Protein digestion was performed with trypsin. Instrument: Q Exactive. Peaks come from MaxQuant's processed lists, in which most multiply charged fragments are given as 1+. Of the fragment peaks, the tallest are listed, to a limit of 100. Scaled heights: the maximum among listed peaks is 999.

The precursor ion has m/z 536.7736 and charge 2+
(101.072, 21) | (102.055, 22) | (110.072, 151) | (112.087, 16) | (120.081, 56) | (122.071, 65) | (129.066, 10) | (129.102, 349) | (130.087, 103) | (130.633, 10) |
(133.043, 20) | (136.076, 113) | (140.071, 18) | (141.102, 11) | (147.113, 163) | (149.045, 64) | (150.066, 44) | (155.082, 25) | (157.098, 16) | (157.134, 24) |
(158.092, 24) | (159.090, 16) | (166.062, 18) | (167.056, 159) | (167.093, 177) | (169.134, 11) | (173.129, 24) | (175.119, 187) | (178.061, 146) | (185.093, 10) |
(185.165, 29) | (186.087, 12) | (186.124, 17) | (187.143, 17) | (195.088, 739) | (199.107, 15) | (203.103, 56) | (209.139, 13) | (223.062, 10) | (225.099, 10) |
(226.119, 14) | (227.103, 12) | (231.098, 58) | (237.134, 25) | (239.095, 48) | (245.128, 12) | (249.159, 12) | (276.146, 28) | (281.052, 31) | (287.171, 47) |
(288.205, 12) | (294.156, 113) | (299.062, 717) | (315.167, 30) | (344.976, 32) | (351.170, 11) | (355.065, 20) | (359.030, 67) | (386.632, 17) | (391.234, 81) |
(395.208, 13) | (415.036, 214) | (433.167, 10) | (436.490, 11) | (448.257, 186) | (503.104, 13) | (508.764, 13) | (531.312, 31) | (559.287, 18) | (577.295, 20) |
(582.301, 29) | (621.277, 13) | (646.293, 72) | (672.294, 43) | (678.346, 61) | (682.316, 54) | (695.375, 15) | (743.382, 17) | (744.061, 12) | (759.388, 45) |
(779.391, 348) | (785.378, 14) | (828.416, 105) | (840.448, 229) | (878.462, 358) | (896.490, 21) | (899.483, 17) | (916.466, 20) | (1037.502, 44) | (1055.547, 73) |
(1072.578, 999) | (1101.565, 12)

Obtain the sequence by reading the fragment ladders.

Precursor at m/z 536.7736 and 2+, hence neutral mass 1071.533 Da.

For the y series, read from the C-terminus and start from water plus a proton (19.018):
y1 147.113: +128.095 = K
y3 391.234: +244.121 = a gap that could be F + P, or L/I + M
y4 448.257: +57.023 = G
y5 577.295: +129.038 = E
y6 678.346: +101.051 = T
y7 779.391: +101.045 = T
y8 878.462: +99.071 = V
Gap from the last y ion to MH+: 194.08 = a gap that could be G + H

Stepping through the b ions from the N-terminus, beginning from a proton (1.007):
b2 195.088: +194.081 = a gap that could be G + H
b3 294.156: +99.068 = V
b4 395.208: +101.052 = T
b? 682.316: +287.108 = a gap that could be T + W
What remains between the final b ion and the whole peptide (MH+, less water)? 372.21 = a gap, left open

So far the sequence reads (194.081 Da)VTTEG(244.121 Da)K, with masses in place of the unread parts.

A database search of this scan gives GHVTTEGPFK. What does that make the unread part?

- GH: calculated 194.080, observed 194.081
- PF: calculated 244.121, observed 244.121
Its calculated mass is 1071.535 Da, and the precursor gives 1071.533.

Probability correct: 99%
Annotation: 147.113 -> y1; 391.234 -> y3; 448.257 -> y4; 577.295 -> y5; 678.346 -> y6; 779.391 -> y7; 878.462 -> y8; 195.088 -> b2; 294.156 -> b3; 395.208 -> b4; 682.316 -> b7; 129.102 -> y1-H2O; 130.087 -> y1-NH3; 559.287 -> y5-H2O; 276.146 -> b3-H2O; 167.093 -> a2; 102.055 -> imm E; 110.072 -> imm H; 120.081 -> imm F